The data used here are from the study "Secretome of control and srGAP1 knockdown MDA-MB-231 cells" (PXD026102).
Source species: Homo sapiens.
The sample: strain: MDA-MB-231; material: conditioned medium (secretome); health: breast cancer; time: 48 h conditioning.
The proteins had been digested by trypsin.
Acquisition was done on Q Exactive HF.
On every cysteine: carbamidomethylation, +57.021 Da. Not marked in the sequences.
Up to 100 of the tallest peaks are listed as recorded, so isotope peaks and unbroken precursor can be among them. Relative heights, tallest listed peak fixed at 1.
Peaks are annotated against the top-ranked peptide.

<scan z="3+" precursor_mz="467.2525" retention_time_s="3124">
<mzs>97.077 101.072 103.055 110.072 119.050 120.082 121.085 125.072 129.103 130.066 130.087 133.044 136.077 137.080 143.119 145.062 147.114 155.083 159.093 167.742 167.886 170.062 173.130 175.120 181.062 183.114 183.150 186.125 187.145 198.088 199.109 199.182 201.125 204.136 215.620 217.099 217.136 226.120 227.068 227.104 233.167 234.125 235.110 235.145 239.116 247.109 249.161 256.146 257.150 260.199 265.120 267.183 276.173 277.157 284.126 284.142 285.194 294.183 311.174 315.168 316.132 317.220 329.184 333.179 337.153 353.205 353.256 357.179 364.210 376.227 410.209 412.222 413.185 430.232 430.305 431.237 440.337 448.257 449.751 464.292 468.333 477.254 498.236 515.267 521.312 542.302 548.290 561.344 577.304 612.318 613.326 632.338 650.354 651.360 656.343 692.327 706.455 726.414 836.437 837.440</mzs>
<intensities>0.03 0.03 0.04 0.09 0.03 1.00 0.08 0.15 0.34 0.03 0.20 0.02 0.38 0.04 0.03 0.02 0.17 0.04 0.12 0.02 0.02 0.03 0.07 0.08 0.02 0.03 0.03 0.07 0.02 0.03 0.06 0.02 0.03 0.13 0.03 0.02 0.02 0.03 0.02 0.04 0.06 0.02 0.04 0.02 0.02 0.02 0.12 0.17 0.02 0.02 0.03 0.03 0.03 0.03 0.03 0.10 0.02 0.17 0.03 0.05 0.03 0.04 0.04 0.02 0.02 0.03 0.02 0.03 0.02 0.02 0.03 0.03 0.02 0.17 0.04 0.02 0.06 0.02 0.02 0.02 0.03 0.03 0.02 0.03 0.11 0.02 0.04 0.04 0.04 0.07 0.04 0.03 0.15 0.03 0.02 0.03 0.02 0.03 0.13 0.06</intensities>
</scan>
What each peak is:
- y1 +K, 147.114
- y2 +G, 204.136
- y3 +E, 333.179
- y4 +P, 430.232
- y4++, 215.620
- y5 +F, 577.304
- y6 +D, 692.327
- b2 +GK, 186.125
- b3 +V, 285.194
- b4 +Y, 448.257
- b5 +L, 561.344
- b7++ +FD, 412.222
- y1-H2O, 129.103
- y1-NH3, 130.087
- y3-H2O, 315.168
- b3-H2O, 267.183
- internal PEG, 284.126
- internal VYL, 376.227
- immonium F, 120.082
- immonium Y, 136.077
- immonium F isotope, 121.085
- immonium Y isotope, 137.080
- y4 isotope, 431.237
Peptide call: GKVYLFDFPEGK (confident, 99%)
PTMs: none
Elemental formula: C68H98N14O18
Intensity explained: 47%
Bonds covered: 10 of 11
Observed mass: 1398.736 Da